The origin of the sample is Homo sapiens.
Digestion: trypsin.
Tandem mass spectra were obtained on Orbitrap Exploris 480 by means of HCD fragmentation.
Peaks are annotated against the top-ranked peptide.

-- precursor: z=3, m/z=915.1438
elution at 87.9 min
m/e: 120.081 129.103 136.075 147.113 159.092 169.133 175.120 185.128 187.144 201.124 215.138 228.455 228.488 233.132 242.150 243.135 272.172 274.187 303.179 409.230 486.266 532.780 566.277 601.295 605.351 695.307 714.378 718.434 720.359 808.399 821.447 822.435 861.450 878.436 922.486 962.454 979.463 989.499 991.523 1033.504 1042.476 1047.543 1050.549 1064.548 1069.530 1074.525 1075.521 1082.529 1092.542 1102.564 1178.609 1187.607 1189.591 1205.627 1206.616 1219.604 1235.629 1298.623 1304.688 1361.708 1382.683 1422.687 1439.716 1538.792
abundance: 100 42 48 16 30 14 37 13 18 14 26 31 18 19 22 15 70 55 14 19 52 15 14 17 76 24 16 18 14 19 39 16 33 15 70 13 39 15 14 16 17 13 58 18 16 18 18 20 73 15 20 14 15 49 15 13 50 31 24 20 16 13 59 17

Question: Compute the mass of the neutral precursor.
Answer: M = (m/z − 1.00728) × 3 = 2742.410 Da.

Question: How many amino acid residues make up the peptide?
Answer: Residues: 24.

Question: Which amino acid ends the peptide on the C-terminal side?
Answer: Residue: arginine (R).

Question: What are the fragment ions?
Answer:
175.12	y1
272.17	y2
409.23	y3
605.35	y5
303.18	y5++
718.43	y6
821.45	y7
922.49	y8
1050.55	y9
1178.61	y10
1235.63	y11
1382.68	y12
1439.72	y13
720.36	y13++
1538.79	y14
243.14	b2
566.28	b4
695.31	b5
808.40	b6
979.46	b8
1092.54	b9
1205.63	b10
1304.69	b11
1361.71	b12
1422.69	y13-NH3
1074.53	b9-H2O
1075.52	b9-NH3
1187.61	b10-H2O
215.14	a2
1064.55	a9
120.08	immonium F
159.09	immonium W

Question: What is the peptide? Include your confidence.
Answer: ELWHEINGLLVGFGQQTCLPVHPR
Estimated probability: 0.99

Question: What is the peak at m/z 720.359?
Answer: At m/z 720.359: y13++, corresponding to the last 13 residues (GFGQQTCLPVHPR), charge 2+.

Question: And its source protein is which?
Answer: Endonuclease III-like protein 1 (NTHL1, P78549), residues 265 to 288.

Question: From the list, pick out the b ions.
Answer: b2, b4, b5, b6, b8, b9, b10, b11 and b12.